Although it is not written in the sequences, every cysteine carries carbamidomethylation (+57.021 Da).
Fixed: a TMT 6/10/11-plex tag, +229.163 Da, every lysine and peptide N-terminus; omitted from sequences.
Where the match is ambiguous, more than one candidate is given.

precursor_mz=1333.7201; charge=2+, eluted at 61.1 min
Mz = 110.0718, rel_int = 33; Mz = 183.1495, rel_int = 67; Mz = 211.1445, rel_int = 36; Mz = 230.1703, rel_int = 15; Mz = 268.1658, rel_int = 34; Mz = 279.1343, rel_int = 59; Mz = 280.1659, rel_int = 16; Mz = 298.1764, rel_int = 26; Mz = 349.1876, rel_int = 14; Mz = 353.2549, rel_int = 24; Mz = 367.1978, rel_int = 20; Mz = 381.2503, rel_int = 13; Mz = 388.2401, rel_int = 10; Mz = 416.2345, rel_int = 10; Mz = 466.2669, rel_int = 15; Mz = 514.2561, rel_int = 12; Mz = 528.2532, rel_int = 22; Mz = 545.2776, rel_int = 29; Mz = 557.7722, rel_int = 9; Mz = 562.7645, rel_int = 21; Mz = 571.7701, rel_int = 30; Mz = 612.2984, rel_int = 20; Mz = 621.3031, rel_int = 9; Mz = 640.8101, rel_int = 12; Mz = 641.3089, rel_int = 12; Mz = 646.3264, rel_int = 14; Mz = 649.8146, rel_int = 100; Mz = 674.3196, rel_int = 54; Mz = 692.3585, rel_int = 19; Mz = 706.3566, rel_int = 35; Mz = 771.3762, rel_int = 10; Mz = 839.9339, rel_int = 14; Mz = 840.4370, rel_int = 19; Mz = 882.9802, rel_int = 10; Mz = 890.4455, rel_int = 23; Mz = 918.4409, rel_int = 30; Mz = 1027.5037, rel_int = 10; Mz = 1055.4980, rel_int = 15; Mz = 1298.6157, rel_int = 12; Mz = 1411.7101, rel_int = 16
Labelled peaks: 279.13 y2; 674.32 b4; 706.36 b11^2+; 268.17 GLP internal; 110.07 H immonium; 918.44 b6; 545.28 b3; 298.18 PLS internal; 890.45 a6; 840.44 b14^2+ isotope; 280.17 PLS-18 internal; 1411.71 b11; 230.17 cleaved tag; 1055.50 b7; 646.33 a4; 839.93 b14^2+; 381.25 GLPI internal; 1298.62 b10; 416.23 b2; 1027.50 a7; 771.38 b5; 388.24 a2
Sequences that fit:
* GEEEPFHSVGLPIGLPLSSVIPY (probable, 90%)
Modified residues: only the fixed ones
Chemical formula: C122[13C]4H193N26[15N]O36
Calculated mass: 2665.4206 Da
Mass error: +1.9 ppm
Taxon: Mus musculus
Peptide ends: one end was not made by the enzyme
Order not fixed by the main ion series: G1-E2, S8-G10, P12-G14, L15-I21, P22-Y23

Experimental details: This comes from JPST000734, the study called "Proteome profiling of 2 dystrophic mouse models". The sample was taken from Mus musculus. The protease here was trypsin. The spectra come from Q Exactive, and fragmentation was by HCD.